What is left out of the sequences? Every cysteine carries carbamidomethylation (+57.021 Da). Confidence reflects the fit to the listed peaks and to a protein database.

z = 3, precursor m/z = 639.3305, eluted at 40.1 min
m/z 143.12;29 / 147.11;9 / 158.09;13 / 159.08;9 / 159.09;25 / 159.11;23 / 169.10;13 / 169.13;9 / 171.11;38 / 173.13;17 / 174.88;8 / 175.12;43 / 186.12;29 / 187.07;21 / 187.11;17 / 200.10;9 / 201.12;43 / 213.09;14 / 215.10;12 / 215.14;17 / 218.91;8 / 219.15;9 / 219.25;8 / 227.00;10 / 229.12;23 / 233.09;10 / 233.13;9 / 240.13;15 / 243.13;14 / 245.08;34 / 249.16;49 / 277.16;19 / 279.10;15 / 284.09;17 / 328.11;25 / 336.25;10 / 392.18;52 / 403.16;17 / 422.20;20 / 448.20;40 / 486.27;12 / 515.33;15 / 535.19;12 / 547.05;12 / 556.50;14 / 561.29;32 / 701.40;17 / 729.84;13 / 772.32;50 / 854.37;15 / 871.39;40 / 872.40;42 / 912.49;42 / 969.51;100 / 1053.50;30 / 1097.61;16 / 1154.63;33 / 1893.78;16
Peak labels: 175.12 y1 +R, 515.33 y5, 701.40 y7 +GE, 912.49 y9 +PN, 969.51 y10 +G, 1097.61 y11 +K, 1154.63 y12 +G, 171.11 b2 +VA, 158.09 y1-NH3, 143.12 a2
Sequence: VAVDETFGKGPNGEGGLLR
Estimated confidence: 0.90
Elemental formula: C83H134N24O28
Monoisotopic mass: 1914.9799 Da
Precursor error: -5.4 ppm
Bonds covered: 8 of 18
Protein match: Low-specificity L-threonine aldolase (MMYC01_201792, A0A175WF55)
Location: 269-287
Taxon: Madurella mycetomatis
Observed mass: 1914.970 Da
Stretches of unproven order: V1-A2, V3-F7, P11-N12, G13-E14, G15-L18

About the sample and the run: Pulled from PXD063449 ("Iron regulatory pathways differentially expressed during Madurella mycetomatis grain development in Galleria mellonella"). Organism(s): Madurella mycetomatis. The sample: strain: MM55; material: mycelia; treatment: iron limitation; time: 7 days; medium: iron-deplete yeast nitrogen base with glucose and glutamine, pH 6.5; extract: SDS lysate, FASP tryptic digest. The protease used was trypsin. The fragmentation method was HCD, and the measurements were made on Q Exactive.